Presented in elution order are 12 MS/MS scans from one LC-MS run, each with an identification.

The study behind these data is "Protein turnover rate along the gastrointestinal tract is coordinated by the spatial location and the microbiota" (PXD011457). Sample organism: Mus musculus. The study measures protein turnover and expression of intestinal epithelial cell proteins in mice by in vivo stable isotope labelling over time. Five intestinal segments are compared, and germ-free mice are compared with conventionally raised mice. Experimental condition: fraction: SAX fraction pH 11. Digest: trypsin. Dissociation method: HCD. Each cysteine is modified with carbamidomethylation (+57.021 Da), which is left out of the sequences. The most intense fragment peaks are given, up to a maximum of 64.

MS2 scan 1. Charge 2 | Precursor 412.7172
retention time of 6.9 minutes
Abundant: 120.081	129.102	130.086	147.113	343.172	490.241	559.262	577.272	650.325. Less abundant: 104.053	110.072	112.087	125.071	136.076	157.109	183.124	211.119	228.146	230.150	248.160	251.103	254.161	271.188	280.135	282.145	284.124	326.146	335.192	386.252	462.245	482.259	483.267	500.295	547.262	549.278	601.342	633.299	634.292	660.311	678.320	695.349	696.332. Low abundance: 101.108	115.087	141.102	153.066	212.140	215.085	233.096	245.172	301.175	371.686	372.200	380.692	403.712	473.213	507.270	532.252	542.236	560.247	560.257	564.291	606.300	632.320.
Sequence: RADFSTK
Estimated probability: 99%
Elemental formula: C35H57N11O12 | Precursor error: +1.2 ppm | Matched intensity: 74%
What each peak is:
101.108	imm. K
112.087	imm. R-NH3
120.081	imm. F
129.102	y1-H2O
130.086	y1-NH3
147.113	y1
211.119	b2-NH3
228.146	b2
230.150	y2-H2O
248.160	y2
280.135	b5-H2O^2
326.146	b3-NH3
335.192	y3
343.172	b3
403.712	precursor-H2O^2
462.245	a4
473.213	b4-NH3
482.259	y4
490.241	b4
549.278	a5
559.262	b5-H2O
560.247	b5-NH3
577.272	b5
650.325	a6
660.311	b6-H2O
678.320	b6

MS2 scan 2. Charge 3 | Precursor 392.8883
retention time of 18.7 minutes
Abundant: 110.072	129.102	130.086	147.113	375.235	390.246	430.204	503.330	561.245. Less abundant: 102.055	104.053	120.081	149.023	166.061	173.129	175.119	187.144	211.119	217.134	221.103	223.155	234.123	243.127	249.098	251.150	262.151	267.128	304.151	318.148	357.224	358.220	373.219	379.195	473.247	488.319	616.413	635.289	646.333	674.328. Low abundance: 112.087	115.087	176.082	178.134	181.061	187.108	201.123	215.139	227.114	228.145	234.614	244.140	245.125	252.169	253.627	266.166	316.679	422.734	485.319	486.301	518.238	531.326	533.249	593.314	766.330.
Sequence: ARSDMLLSRK
Estimated probability: 99%
Elemental formula: C48H89N17O15S | Precursor error: -1.2 ppm | Matched intensity: 58%
What each peak is:
104.053	imm. M
112.087	imm. R-NH3
129.102	y1-H2O
130.086	y1-NH3
147.113	y1
173.129	int(LS-CO)
201.123	int(LS)
211.119	b2-NH3
228.145	b2
244.140	int(RS)
252.169	y4^2
357.224	int(LSR)
373.219	y3-NH3
390.246	y3
430.204	b4
485.319	y4-H2O
486.301	y4-NH3
503.330	y4
533.249	a5
561.245	b5
616.413	y5
646.333	a6
674.328	b6

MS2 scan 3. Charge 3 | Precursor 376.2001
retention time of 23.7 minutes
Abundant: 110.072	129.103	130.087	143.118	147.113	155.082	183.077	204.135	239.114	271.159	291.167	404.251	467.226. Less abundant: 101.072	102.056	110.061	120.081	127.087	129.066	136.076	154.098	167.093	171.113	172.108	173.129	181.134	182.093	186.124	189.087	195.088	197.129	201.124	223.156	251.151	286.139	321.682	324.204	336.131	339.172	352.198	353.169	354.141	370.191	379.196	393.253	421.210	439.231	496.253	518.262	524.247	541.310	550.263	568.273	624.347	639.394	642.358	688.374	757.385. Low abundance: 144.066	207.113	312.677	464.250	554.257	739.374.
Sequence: QAGLDTHLSGK
Estimated probability: 99%
Elemental formula: C47H79N15O17 | Precursor error: +0.6 ppm | Matched intensity: 76%
What each peak is:
101.072	a1
110.072	imm. H
129.066	int(AG)
129.103	y1-H2O
130.087	y1-NH3
143.118	int(GL-CO)
147.113	y1
171.113	int(GL)
172.108	a2
173.129	int(LS-CO)
182.093	b2-H2O
183.077	b2-NH3
186.124	y2-H2O
201.124	int(LS)
204.135	y2
223.156	int(HL-CO)
239.114	b3-H2O
251.151	int(HL)
271.159	y5^2
286.139	int(GLD)
291.167	y3
312.677	y6-H2O^2
321.682	y6^2
336.131	int(DTH-H2O)
352.198	b4-H2O
353.169	b7-H2O^2
354.141	int(DTH)
379.196	y7^2
404.251	y4
439.231	int(THLS)
464.250	y9^2
467.226	b5-H2O
541.310	y5
568.273	b6-H2O
624.347	y6-H2O
642.358	y6
739.374	y7-H2O
757.385	y7

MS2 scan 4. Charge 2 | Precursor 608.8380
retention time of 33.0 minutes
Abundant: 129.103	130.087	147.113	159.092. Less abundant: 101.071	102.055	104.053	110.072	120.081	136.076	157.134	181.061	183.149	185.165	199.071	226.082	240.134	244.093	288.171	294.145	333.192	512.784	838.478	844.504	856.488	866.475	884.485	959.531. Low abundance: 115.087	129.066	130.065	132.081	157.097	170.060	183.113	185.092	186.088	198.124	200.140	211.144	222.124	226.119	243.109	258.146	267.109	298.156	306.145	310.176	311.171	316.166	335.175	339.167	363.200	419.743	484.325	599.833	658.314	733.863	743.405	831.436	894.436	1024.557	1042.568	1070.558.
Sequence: EKDERILWK
Estimated probability: 99%
Elemental formula: C55H89N15O16 | Precursor error: +0.2 ppm | Matched intensity: 57%
What each peak is:
102.055	a1
129.103	y1-H2O
130.087	y1-NH3
147.113	y1
159.092	imm. W
240.134	b2-H2O
258.146	b2
316.166	y2-NH3
333.192	y2
599.833	precursor-H2O^2
658.314	b5
844.504	y6
856.488	a7
866.475	b7-H2O
884.485	b7
959.531	y7
1042.568	a8
1070.558	b8

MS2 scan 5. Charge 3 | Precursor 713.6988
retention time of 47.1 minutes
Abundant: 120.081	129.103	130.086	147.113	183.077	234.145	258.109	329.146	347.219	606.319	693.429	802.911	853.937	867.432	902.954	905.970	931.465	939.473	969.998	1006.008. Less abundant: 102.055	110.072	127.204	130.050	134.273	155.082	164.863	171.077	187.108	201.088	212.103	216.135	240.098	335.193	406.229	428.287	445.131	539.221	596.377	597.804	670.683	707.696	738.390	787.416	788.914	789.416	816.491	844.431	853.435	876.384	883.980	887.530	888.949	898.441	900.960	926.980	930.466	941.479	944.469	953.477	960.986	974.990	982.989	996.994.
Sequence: (ac)-SAGASATGPRRGPPGLEEATSK
Estimated probability: 99%
Elemental formula: C88H147N29O33 | Precursor error: +1.4 ppm | Matched intensity: 63%
What each peak is:
102.055	a1
129.103	y1-H2O
130.050	b1
130.086	y1-NH3
147.113	y1
155.082	int(GP)
183.077	b2-H2O
201.088	b2
216.135	y2-H2O
234.145	y2
240.098	b3-H2O
258.109	b3
329.146	b4
335.193	y3
406.229	y4
670.683	y21^3
707.696	precursor-H2O^3
738.390	b16^2
802.911	b17^2
853.937	y17-NH3^2
867.432	b18^2
898.441	b10
902.954	b19^2
905.970	y18^2
931.465	y9
944.469	b20-H2O^2
953.477	b20^2
969.998	y20^2
996.994	b21^2

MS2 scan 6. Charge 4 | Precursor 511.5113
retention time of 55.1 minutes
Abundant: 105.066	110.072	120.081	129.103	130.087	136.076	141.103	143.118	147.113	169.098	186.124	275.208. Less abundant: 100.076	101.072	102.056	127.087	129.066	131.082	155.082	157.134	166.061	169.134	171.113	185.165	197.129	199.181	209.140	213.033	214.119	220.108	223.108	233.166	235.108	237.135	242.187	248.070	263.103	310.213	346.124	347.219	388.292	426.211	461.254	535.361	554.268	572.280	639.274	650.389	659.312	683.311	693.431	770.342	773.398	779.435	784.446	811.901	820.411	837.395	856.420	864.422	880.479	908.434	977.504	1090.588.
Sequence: NVQASRQESYTEDFIKK
Estimated probability: 99%
Elemental formula: C88H139N25O31 | Precursor error: +4.5 ppm | Matched intensity: 48%
What each peak is:
101.072	imm. Q
102.056	imm. E
120.081	imm. F
129.103	y1-H2O
130.087	y1-NH3
136.076	imm. Y
147.113	y1
186.124	a2
214.119	b2
275.208	y2
346.124	int(TED)
388.292	y3
535.361	y4
650.389	y5
779.435	y6
880.479	y7

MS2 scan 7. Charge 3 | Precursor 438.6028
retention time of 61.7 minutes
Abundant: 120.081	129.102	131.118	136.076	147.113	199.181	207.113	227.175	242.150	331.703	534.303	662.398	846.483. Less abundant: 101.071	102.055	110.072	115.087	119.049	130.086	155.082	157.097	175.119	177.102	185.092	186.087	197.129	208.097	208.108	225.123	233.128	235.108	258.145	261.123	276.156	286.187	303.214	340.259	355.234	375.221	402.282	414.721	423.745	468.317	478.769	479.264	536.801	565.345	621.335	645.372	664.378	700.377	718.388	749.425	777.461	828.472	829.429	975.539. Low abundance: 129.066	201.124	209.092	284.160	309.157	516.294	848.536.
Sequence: LLLQPSPYVRK
Estimated probability: 99%
Elemental formula: C62H104N16O15 | Precursor error: -0.1 ppm | Matched intensity: 65%
What each peak is:
101.071	imm. Q
129.102	y1-H2O
130.086	y1-NH3
136.076	imm. Y
147.113	y1
157.097	int(PS-CO)
185.092	int(PS)
199.181	a2
227.175	b2
233.128	int(PY-CO)
242.150	int(LQ)
261.123	int(PY)
286.187	y2-NH3
303.214	y2
331.703	y5^2
340.259	b3
355.234	int(LLQ)
375.221	y6^2
402.282	y3
423.745	y7^2
468.317	b4
478.769	y8-H2O^2
479.264	y8-NH3^2
516.294	int(PYVR)
565.345	y4
645.372	y5-NH3
662.398	y5
700.377	int(PSPYVR)
749.425	y6
828.472	y7-H2O
846.483	y7

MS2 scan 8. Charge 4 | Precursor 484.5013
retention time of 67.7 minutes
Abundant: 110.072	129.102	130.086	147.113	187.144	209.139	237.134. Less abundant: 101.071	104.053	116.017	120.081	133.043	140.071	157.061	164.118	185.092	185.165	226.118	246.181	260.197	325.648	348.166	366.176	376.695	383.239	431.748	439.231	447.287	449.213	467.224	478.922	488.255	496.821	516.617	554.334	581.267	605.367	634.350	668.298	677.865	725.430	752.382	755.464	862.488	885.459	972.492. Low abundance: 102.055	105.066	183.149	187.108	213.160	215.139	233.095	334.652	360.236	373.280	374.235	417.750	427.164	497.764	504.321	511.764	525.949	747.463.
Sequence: HVETNSCDVQRLLHVK
Estimated probability: 99%
Elemental formula: C81H135N27O26S | Precursor error: -1.6 ppm | Matched intensity: 64%
What each peak is:
101.071	imm. Q
102.055	imm. E
110.072	imm. H
129.102	y1-H2O
130.086	y1-NH3
133.043	imm. C(cam)
147.113	y1
209.139	a2
237.134	b2
246.181	y2
325.648	b6-H2O^2
334.652	b6^2
348.166	b3-H2O
366.176	b3
383.239	y3
439.231	a4
447.287	y7^2
449.213	b4-H2O
467.224	b4
496.821	y8^2
554.334	y9^2
581.267	b5
634.350	y10^2
668.298	b6
677.865	y11^2

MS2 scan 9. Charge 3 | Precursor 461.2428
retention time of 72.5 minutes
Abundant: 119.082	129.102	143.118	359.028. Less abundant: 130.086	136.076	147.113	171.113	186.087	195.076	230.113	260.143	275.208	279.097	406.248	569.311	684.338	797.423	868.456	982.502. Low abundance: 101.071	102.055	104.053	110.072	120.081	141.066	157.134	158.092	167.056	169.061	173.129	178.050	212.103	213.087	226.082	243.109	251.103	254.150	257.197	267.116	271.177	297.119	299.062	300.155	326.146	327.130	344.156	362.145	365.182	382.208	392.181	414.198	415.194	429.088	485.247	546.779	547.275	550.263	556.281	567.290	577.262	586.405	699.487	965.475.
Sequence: GITQNALDYMKK
Estimated probability: 99%
Elemental formula: C60H100N16O19S | Precursor error: -0.4 ppm | Matched intensity: 73%
What each peak is:
101.071	imm. Q
104.053	imm. M
129.102	y1-H2O
130.086	y1-NH3
136.076	imm. Y
143.118	a2
147.113	y1
158.092	int(NA-CO)
171.113	b2
186.087	int(NA)
212.103	int(TQ-H2O)
230.113	int(TQ)
243.109	int(QN)
251.103	int(DY-CO)
254.150	b3-H2O
257.197	y2-H2O
260.143	int(MK)
275.208	y2
279.097	int(DY)
300.155	int(ALD)
326.146	int(TQN-H2O)
344.156	int(TQN)
382.208	b4-H2O
392.181	int(LDY)
406.248	y3
414.198	int(NALD)
415.194	int(TQNA)
546.779	y9-H2O^2
547.275	y9-NH3^2
567.290	b6-H2O
569.311	y4
684.338	y5
797.423	y6
868.456	y7
965.475	y8-NH3
982.502	y8

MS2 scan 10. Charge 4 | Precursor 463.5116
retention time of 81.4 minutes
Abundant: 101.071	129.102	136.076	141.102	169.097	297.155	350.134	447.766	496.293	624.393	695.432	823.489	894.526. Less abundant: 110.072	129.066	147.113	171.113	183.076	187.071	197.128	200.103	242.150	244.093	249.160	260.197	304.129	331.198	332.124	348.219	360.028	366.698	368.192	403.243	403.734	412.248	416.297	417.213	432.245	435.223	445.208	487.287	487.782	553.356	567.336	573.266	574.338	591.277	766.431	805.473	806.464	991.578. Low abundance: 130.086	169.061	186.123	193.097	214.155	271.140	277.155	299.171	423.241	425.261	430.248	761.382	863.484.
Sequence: EGYLQIGVPAQAAHRLK
Estimated probability: 99%
Elemental formula: C83H135N25O23 | Precursor error: +0.6 ppm | Matched intensity: 84%
What each peak is:
101.071	imm. Q
110.072	imm. H
129.102	y1-H2O
130.086	y1-NH3
136.076	imm. Y
141.102	int(PA-CO)
147.113	y1
169.061	b2-H2O
169.097	int(PA)
171.113	int(IG)
187.071	b2
197.128	int(VP)
200.103	int(AQ)
214.155	int(LQ-CO)
242.150	int(LQ)
249.160	int(YL-CO)
260.197	y2
271.140	int(AQA)
277.155	int(YL)
297.155	int(PAQ)
299.171	int(QIG)
331.198	y9^3
332.124	b3-H2O
348.219	y6^2
350.134	b3
368.192	int(PAQA)
403.734	y7-NH3^2
412.248	y7^2
416.297	y3
445.208	b4-H2O
447.766	y8^2
487.782	y9-NH3^2
496.293	y9^2
553.356	y4
573.266	b5-H2O
574.338	y11^2
591.277	b5
624.393	y5
695.432	y6
761.382	b7
806.464	y7-NH3
823.489	y7
894.526	y8
991.578	y9

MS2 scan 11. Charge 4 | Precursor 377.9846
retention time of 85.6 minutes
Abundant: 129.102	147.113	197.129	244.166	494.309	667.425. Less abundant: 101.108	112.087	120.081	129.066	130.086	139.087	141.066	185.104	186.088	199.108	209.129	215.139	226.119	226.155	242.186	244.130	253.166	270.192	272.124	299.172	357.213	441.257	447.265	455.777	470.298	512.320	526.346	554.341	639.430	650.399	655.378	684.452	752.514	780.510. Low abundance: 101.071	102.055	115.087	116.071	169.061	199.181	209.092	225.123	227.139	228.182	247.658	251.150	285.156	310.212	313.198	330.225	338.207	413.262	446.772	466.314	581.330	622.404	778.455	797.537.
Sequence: ELLRVGQLLKDPK
Estimated probability: 90%
Elemental formula: C68H121N19O19 | Precursor error: +0.5 ppm | Matched intensity: 57%
What each peak is:
101.071	imm. Q
101.108	imm. K
102.055	a1
112.087	imm. R-NH3
129.102	y1-H2O
130.086	y1-NH3
147.113	y1
215.139	a2
225.123	b2-H2O
226.155	y2-H2O
227.139	y2-NH3
244.166	y2
247.658	b4-H2O^2
285.156	int(VGQ)
299.172	int(GQL)
313.198	int(RVG)
338.207	b3-H2O
357.213	int(LKD)
441.257	y8-NH3^2
446.772	b8-NH3^2
470.298	int(LLKD)
494.309	b4-H2O
512.320	b4
650.399	b6-H2O
778.455	b7-H2O

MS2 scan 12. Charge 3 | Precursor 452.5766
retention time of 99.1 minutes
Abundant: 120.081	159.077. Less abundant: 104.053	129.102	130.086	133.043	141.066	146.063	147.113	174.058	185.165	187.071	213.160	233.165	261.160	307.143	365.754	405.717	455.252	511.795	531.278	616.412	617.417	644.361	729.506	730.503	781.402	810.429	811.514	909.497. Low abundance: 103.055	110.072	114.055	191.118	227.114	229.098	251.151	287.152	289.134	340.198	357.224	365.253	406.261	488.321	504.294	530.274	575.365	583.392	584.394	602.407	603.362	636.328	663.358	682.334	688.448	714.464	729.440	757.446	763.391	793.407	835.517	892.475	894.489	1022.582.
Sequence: DAFLVFRSLCK
Estimated probability: 99%
Elemental formula: C62H98N16O16S | Precursor error: +0.9 ppm | Matched intensity: 64%
What each peak is:
120.081	imm. F
129.102	y1-H2O
130.086	y1-NH3
133.043	imm. C(cam)
147.113	y1
159.077	a2
185.165	int(LV-CO)
187.071	b2
213.160	int(LV)
233.165	int(FL-CO)
261.160	int(FL)
289.134	y2-H2O
307.143	y2
357.224	int(RSL)
405.717	y6^2
455.252	y7^2
504.294	int(FRSL)
511.795	y8^2
663.358	y5
793.407	y6-NH3
810.429	y6
892.475	y7-NH3
909.497	y7
1022.582	y8